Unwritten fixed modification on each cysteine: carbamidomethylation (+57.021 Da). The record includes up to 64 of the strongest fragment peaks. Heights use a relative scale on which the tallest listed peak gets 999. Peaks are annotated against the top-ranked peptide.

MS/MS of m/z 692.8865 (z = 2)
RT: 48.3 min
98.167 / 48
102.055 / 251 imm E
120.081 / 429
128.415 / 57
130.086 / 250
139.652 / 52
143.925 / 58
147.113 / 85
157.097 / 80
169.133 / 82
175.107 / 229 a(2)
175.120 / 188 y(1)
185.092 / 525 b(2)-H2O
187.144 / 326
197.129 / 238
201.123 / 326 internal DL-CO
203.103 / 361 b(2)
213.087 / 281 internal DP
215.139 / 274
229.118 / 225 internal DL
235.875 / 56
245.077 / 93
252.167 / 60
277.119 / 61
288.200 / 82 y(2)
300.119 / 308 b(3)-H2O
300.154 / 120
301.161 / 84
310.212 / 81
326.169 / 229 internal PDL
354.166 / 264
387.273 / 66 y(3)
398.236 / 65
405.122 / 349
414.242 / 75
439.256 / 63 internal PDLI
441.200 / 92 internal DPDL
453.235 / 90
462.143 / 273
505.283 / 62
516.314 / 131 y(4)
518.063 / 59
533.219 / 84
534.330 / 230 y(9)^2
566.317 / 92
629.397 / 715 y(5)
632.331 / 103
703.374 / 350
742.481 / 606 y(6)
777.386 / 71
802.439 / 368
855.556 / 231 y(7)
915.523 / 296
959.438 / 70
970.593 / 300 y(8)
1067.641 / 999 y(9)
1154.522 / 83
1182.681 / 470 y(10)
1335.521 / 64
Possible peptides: {"TTDPDLILEVLR": "99%"}
Calculated monoisotopic mass: 1383.7609 Da
Mass error: -1.8 ppm
Intensity explained: 56%
Precursor neutral mass: 1383.758 Da
Stretches of unproven order: none

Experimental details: Species of origin: Homo sapiens. Conditions of this sample: run type: fraction series; strain: Hep3B; material: cells; health: hepatocellular carcinoma; method: Q Exactive, data-dependent LC-MS/MS; fraction: fraction 5. Fragmentation type: HCD.